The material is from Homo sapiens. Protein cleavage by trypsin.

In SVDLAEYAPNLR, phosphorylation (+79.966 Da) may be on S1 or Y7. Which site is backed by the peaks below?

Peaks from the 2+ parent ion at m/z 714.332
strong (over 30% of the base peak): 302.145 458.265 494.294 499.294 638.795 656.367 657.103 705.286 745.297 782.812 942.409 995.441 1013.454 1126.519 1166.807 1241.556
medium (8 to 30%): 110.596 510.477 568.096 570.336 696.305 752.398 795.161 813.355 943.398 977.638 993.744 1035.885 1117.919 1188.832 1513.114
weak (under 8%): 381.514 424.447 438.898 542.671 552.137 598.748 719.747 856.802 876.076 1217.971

y7 at 942.409, y8 at 1013.454 and y9 at 1126.519 will fit Y7 but will not fit S1. The site is Y7, that is, SVDLAEY[+79.9663]APNLR.

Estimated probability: 99%
Peak assignments: 499.294 y4 | 570.336 y5 | 813.355 y6 | 942.409 y7 | 995.441 y8-18 | 1013.454 y8 | 1126.519 y9 | 1241.556 y10